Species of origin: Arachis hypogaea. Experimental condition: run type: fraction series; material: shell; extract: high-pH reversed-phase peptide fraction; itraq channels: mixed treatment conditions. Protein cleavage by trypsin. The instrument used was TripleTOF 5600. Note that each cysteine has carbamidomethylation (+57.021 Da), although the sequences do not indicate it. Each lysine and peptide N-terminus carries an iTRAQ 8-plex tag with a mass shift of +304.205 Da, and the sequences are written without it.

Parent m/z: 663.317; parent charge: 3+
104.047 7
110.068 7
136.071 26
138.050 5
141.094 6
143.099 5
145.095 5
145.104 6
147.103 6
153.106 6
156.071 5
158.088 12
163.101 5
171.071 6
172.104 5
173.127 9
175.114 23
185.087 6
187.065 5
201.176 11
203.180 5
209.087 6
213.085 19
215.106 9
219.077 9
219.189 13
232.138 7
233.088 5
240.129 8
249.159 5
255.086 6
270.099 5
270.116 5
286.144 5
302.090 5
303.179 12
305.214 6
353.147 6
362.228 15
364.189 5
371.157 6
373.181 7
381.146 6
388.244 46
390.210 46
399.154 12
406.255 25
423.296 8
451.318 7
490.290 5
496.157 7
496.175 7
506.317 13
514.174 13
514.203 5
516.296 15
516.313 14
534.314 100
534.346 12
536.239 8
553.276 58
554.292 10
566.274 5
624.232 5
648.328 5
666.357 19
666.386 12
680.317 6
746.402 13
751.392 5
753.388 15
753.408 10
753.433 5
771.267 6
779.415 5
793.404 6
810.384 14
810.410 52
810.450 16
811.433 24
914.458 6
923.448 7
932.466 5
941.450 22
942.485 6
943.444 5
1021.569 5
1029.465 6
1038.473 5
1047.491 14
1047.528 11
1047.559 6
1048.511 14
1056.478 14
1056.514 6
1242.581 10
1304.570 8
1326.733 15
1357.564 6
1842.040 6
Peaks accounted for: 232.138 (y2), 303.179 (y3), 390.210 (y4), 553.276 (y5), 666.357 (y6), 753.388 (y7), 810.410 (y8), 941.450 (y9), 1056.478 (y10), 1357.564 (y13), 406.255 (b1), 534.314 (b2), 746.402 (b4), 932.466 (b6), 1047.491 (b7), 373.181 (y4-NH3), 536.239 (y5-NH3), 923.448 (y9-H2O), 1038.473 (y10-H2O), 516.313 (b2-H2O), 914.458 (b6-H2O), 1029.465 (b7-H2O), 1304.570 (b10-H2O), 506.317 (a2), 364.189 (int SLY), 399.154 (int PN(deam)GE), 514.174 (int PN(deam)GED), 305.214 (intact tag)
Proposed sequence: TQPN(deam)GEDMGSLYSAGR (prob. 0.98)
Theoretical neutral mass: 1986.9260 Da; Backbone bonds with an ion: 13 of 15; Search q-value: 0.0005; Observed mass: 1986.929 Da